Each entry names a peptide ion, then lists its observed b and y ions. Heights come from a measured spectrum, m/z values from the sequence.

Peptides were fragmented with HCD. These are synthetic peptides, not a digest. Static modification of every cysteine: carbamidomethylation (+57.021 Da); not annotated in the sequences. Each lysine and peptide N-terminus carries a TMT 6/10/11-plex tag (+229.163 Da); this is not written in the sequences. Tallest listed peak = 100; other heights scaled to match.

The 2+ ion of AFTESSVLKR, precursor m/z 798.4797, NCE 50
{175.119, 86} y1;
{301.207, 100} b1;
{448.276, 35} b2;
{532.377, 6} y2;
{549.323, 23} b3;
{645.461, 4} y3;
{678.366, 30} b4;
{765.398, 23} b5;
{852.430, 24} b6;
{918.593, 3} y6;
{951.498, 4} b7;
{1148.684, 3} y8

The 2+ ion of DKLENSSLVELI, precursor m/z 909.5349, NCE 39
{132.102, 4} y1;
{245.186, 5} y2;
{345.197, 8} b1;
{473.297, 3} y4;
{573.332, 32} b6++;
{616.848, 100} b7++;
{673.390, 55} b8++;
{702.455, 3} b2;
{722.924, 21} b9++;
{787.445, 18} b10++;
{815.539, 2} b3;
{843.988, 1} b11++;
{944.582, 3} b4;
{1058.625, 3} b5;
{1145.657, 2} b6;
{1232.689, 4} b7;
{1345.773, 2} b8

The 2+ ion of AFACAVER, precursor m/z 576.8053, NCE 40
{175.119, 100} y1;
{301.207, 40} b1;
{304.162, 9} y2;
{403.230, 5} y3;
{448.276, 42} b2;
{474.267, 9} y4;
{519.313, 52} b3;
{634.298, 7} y5;
{679.344, 68} b4;
{705.335, 13} y6;
{750.381, 41} b5;
{849.449, 8} b6;
{852.403, 16} y7

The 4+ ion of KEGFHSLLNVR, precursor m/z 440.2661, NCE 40
{175.119, 41} y1;
{274.187, 10} y2;
{294.218, 6} b1++;
{353.211, 7} b5+++;
{358.739, 29} b2++;
{382.222, 10} b6+++;
{387.250, 83} b3++;
{388.230, 28} y3;
{419.748, 1} y7++;
{460.784, 100} b4++;
{501.314, 61} y4;
{529.313, 19} b5++;
{572.829, 8} b6++;
{587.428, 2} b1;
{614.398, 25} y5;
{629.371, 2} b7++;
{701.430, 35} y6;
{716.471, 3} b2;
{773.492, 7} b3;
{838.489, 3} y7;
{920.561, 5} b4

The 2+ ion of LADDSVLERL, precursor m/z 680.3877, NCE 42
{132.102, 5} y1;
{288.203, 69} y2;
{343.254, 69} b1;
{414.291, 24} b2;
{417.246, 16} y3;
{529.318, 58} b3;
{530.330, 18} y4;
{614.840, 12} b9++;
{629.398, 6} y5;
{644.345, 98} b4;
{716.430, 90} y6;
{731.377, 100} b5;
{830.446, 64} b6;
{831.457, 60} y7;
{943.530, 17} b7;
{946.484, 8} y8;
{1017.521, 28} y9;
{1072.572, 15} b8

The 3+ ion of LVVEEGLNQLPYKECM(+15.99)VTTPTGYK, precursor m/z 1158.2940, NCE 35
{343.254, 66} b1;
{376.276, 42} y1;
{397.734, 1} y5++;
{442.323, 70} b2;
{539.339, 12} y2;
{541.391, 39} b3;
{596.361, 26} y3;
{670.434, 41} b4;
{697.408, 7} y4;
{794.461, 100} y5;
{799.476, 38} b5;
{856.498, 41} b6;
{895.509, 28} y6;
{969.582, 32} b7;
{971.574, 12} b13++;
{996.556, 30} y7;
{1026.531, 1} y13++;
{1036.096, 12} b14++;
{1075.057, 14} y14++;
{1083.625, 29} b8;
{1095.625, 11} y8;
{1116.111, 9} b15++;
{1131.599, 16} y15++;
{1189.629, 3} b16++;
{1211.683, 41} b9;
{1252.650, 1} y17++;
{1324.767, 34} b10;
{1337.703, 3} y19++;
{1402.691, 5} y10;
{1531.733, 3} y11

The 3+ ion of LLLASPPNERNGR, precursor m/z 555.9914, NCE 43
{175.119, 27} y1;
{232.140, 10} y2;
{251.646, 13} y4++;
{316.167, 3} y5++;
{343.254, 72} b1;
{346.183, 20} y3;
{373.189, 1} y6++;
{421.715, 11} y7++;
{456.338, 100} b2;
{470.241, 35} y8++;
{502.284, 6} y4;
{513.757, 11} y9++;
{549.276, 9} y10++;
{569.422, 78} b3;
{605.818, 9} y11++;
{640.460, 49} b4;
{660.896, 1} b10++;
{662.360, 11} y12++;
{727.492, 21} b5;
{745.370, 2} y6;
{746.428, 4} b12++;
{842.423, 6} y7;
{939.476, 6} y8;
{1026.508, 2} y9;
{1097.545, 3} y10

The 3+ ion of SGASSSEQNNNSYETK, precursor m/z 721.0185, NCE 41
{317.202, 7} b1;
{374.224, 7} b2;
{376.276, 55} y1;
{445.261, 45} b3;
{477.323, 100} y2;
{532.293, 56} b4;
{606.366, 82} y3;
{619.325, 48} b5;
{706.357, 47} b6;
{769.429, 52} y4;
{835.399, 49} b7;
{856.461, 40} y5;
{963.458, 26} b8;
{1077.501, 7} b9

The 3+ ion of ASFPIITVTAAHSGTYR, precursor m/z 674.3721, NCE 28
{175.119, 8} y1;
{301.207, 2} b1;
{338.182, 1} y2;
{360.675, 23} y6++;
{388.239, 3} b2;
{396.193, 11} y7++;
{431.712, 12} y8++;
{439.230, 2} y3;
{482.236, 29} y9++;
{496.251, 18} y4;
{531.770, 13} y10++;
{535.308, 55} b3;
{582.294, 22} y11++;
{583.283, 44} y5;
{632.361, 3} b4;
{638.836, 8} y12++;
{719.916, 10} b12++;
{720.342, 54} y6;
{743.904, 2} y14++;
{745.445, 100} b5;
{763.432, 10} b13++;
{791.379, 53} y7;
{842.467, 2} b15++;
{858.529, 40} b6;
{862.417, 46} y8;
{959.576, 20} b7;
{963.464, 78} y9;
{1058.645, 5} b8;
{1062.533, 20} y10;
{1159.692, 4} b9;
{1163.580, 29} y11;
{1276.664, 9} y12;
{1301.767, 7} b11

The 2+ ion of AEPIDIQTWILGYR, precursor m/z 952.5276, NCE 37
{175.119, 24} y1;
{301.207, 58} b1;
{338.182, 8} y2;
{395.204, 11} y3;
{430.250, 100} b2;
{508.288, 11} y4;
{527.303, 10} b3;
{621.372, 7} y5;
{640.387, 12} b4;
{755.414, 70} b5;
{807.451, 9} y6;
{868.498, 17} b6;
{908.499, 9} y7;
{996.556, 12} b7;
{1036.557, 11} y8;
{1097.604, 15} b8;
{1149.641, 63} y9;
{1264.668, 15} y10;
{1283.683, 5} b9;
{1377.753, 4} y11;
{1396.767, 4} b10;
{1474.805, 57} y12;
{1509.851, 2} b11;
{1603.848, 11} y13;
{1729.936, 5} b13

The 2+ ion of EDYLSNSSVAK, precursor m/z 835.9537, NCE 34
{359.213, 25} b1;
{376.276, 53} y1;
{447.313, 45} y2;
{474.240, 100} b2;
{546.381, 13} y3;
{633.413, 18} y4;
{637.303, 41} b3;
{720.445, 21} y5;
{750.387, 39} b4;
{834.488, 20} y6;
{837.419, 17} b5;
{921.520, 48} y7;
{951.462, 16} b6;
{1034.604, 19} y8;
{1038.494, 12} b7;
{1125.526, 13} b8;
{1197.668, 33} y9;
{1224.595, 13} b9;
{1295.632, 19} b10;
{1312.695, 14} y10

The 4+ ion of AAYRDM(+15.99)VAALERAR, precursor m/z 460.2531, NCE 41
{175.119, 100} y1;
{201.632, 38} y3++;
{246.156, 35} y2;
{266.154, 7} y4++;
{301.207, 44} b1;
{322.696, 8} y5++;
{346.208, 20} b4++;
{358.214, 23} y6++;
{372.244, 82} b2;
{393.733, 54} y7++;
{402.257, 7} y3;
{403.722, 63} b5++;
{443.267, 41} y8++;
{477.239, 20} b6++;
{513.268, 10} y13+++;
{526.773, 7} b7++;
{531.300, 15} y4;
{535.308, 32} b3;
{562.292, 8} b8++;
{574.298, 4} y10++;
{597.811, 8} b9++;
{644.384, 7} y5;
{715.421, 6} y6;
{786.458, 6} y7

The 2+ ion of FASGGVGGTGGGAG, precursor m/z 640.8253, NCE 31
{147.076, 17} y2;
{204.098, 8} y3;
{261.119, 10} y4;
{318.141, 9} y5;
{377.239, 7} b1;
{419.188, 5} y6;
{448.276, 10} b2;
{476.210, 3} y7;
{533.231, 8} y8;
{535.308, 13} b3;
{592.329, 10} b4;
{649.351, 56} b5;
{748.419, 100} b6;
{805.441, 46} b7;
{862.462, 39} b8;
{963.510, 21} b9;
{1020.531, 12} b10;
{1077.553, 9} b11;
{1134.574, 8} b12

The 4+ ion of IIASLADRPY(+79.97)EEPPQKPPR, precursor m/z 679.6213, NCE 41
{175.119, 21} y1;
{272.172, 7} y2;
{343.254, 42} b1;
{363.745, 4} y4++;
{369.224, 43} y3;
{427.774, 3} y5++;
{456.338, 21} b2;
{476.301, 22} y6++;
{524.827, 100} y7++;
{527.375, 21} b3;
{535.332, 28} b8++;
{549.610, 9} y11+++;
{589.348, 3} y8++;
{601.643, 15} y12+++;
{614.407, 30} b4;
{653.869, 3} y9++;
{705.373, 3} b10++;
{726.482, 7} y4;
{727.492, 13} b5;
{769.895, 12} b11++;
{775.384, 6} y10++;
{783.087, 7} b16+++;
{798.529, 5} b6;
{823.911, 14} y11++;
{834.416, 27} b12++;
{882.942, 3} b13++;
{901.961, 4} y12++;
{913.556, 15} b7;
{951.594, 11} y6;
{995.498, 2} b15++;
{1048.646, 14} y7;
{1130.570, 4} y17++